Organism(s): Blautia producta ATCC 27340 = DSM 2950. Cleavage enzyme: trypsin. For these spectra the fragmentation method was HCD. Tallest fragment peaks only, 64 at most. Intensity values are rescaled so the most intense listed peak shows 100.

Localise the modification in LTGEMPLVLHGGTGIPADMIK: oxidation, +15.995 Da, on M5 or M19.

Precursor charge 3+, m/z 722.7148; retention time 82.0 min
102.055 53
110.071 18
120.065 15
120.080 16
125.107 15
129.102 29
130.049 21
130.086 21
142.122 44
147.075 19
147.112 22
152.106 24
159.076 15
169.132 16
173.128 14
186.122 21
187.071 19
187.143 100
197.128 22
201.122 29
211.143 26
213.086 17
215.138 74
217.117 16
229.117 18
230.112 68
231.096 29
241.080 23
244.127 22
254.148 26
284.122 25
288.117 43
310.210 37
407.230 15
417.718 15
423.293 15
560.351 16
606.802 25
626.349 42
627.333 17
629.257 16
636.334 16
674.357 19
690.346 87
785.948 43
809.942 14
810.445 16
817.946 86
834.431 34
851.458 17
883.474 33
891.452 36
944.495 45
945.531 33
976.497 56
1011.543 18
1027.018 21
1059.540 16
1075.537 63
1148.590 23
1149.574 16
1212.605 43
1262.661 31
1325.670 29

Position of the modification: M19. Written out: LTGEMPLVLHGGTGIPADM[Oxidation]IK. The assignment to M19 agrees with y16²⁺ at 817.946, y11 at 1075.537 and y12 at 1212.605, while the assignment to M5 does not.

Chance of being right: 99%
Interpreted peaks:
187.14,a2
690.35,y6
817.95,y16²⁺
215.14,b2
1075.54,y11
976.50,y19²⁺
102.06,Imm-E
944.50,y19-CH4SO²⁺
785.95,y16-CH4SO²⁺
288.12,int TGE
1212.61,y12
626.35,y6-CH4SO
310.21,int PLV
883.47,y17²⁺
129.10,y1-H2O
1325.67,y13
254.15,b3-H2O
211.14,int PL
284.12,int PAD
606.80,y12²⁺
197.13,b2-H2O
147.11,y1
130.09,y1-NH3
1027.02,y20²⁺
187.07,int GE
1011.54,y11-CH4SO
110.07,Imm-H
560.35,int PLVLH
159.08,int TG
407.23,y3
423.29,int PLVL